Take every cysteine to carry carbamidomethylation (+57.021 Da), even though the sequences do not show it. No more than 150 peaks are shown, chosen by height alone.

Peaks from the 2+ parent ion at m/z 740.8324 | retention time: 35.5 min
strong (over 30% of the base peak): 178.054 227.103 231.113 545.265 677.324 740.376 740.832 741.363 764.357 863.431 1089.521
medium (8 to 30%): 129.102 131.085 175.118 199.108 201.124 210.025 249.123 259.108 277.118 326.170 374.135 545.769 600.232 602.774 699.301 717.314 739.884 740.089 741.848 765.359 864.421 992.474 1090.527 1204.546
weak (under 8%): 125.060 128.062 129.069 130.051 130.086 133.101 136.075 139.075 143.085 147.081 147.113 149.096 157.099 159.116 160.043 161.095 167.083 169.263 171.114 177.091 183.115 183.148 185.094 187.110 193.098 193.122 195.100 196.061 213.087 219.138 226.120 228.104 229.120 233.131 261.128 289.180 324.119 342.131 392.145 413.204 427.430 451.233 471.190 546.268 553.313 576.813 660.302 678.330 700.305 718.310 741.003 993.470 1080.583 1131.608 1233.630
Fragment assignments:
- y1 +R, 175.118
- y3 +FE, 451.233
- y5 +PE, 677.324
- y6 +S, 764.357
- y7 +V, 863.431
- y8 +E, 992.474
- y9 +P, 1089.521
- y9++, 545.265
- y10 +D, 1204.546
- y10++, 602.774
- b2 +EF, 277.118
- b3 +D, 392.145
- b6 +PEV, 717.314
- y5-NH3, 660.302
- b2-H2O, 259.108
- b3-H2O, 374.135
- b4-H2O, 471.190
- b5-H2O, 600.232
- b6-H2O, 699.301
- a2, 249.123
- prec++, 740.832
- int SP-H2O, 167.083
- int SP, 185.094
- int PE-CO, 199.108
- int EV-CO, 201.124
- int DP, 213.087
- int PE, 227.103
- int EV, 229.120
- int DPE-H2O, 324.119
- int PEV, 326.170
- int DPE, 342.131
- int PEVS, 413.204
- int PE 13C, 228.104
- y9++ 13C, 545.769
- y9++ 13C2, 546.268
- y5 13C, 678.330
- b6-H2O 13C, 700.305
- y6 13C, 765.359
- y8 13C, 993.470
- y9 13C, 1090.527
Best match: EFDPEVSPEFER (99%)
Modified residues: none
Chemical formula: C66H93N15O24
Precursor mass error: -1.0 ppm
Species: Dictyostelium discoideum
Residues whose order the peaks leave open: E1-F2, P8-E9, F10-E11

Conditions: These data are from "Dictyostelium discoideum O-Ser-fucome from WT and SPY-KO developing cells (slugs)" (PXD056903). The specimen is from Dictyostelium discoideum. Proteins were subjected to digestion with trypsin. Spectra from Q Exactive Plus, fragmentation method HCD.